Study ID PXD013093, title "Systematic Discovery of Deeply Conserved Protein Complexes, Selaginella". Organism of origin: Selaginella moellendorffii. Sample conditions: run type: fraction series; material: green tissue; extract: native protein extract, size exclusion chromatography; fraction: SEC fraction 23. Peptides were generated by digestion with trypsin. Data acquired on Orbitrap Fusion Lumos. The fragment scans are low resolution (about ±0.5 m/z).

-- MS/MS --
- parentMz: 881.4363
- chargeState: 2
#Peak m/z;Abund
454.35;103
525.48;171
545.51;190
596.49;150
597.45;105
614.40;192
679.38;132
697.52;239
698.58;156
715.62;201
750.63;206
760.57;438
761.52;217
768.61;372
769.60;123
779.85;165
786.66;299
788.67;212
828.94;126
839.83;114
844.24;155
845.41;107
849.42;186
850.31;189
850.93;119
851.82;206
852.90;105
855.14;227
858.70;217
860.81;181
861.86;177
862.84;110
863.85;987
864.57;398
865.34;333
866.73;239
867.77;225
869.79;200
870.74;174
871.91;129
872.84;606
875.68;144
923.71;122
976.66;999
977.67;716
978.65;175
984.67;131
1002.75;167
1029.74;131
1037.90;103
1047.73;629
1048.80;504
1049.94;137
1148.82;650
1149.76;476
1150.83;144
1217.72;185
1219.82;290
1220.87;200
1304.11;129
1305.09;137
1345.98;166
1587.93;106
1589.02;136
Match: SVVADAATATDSQQELR
ID confidence: 0.99
Modifications: none | Calculated monoisotopic mass: 1760.8541 Da | Precursor error: +2.3 ppm | Source protein: Uroporphyrinogen decarboxylase (SELMODRAFT_438672, D8QYN6) | Location: 32-48 | Taxon: Selaginella moellendorffii
Fragment assignments:
ion	m/z
b5-H2O	454.35
b6-H2O	525.48
y4	545.51
b7-H2O	596.49
b7	614.40
b8-H2O	697.52
b8	715.62
y6	760.57
y6 isotope	761.52
b9-H2O	768.61
b9-H2O isotope	769.60
b9	786.66
y15++	788.67
prec-H2O++	872.84
y7	875.68
y8	976.66
y8 isotope	977.67
b11-H2O	984.67
b11	1002.75
y9-H2O	1029.74
y9	1047.73
y9 isotope	1048.80
y10	1148.82
y10 isotope	1149.76
b13	1217.72
y11	1219.82
y11 isotope	1220.87
b16	1587.93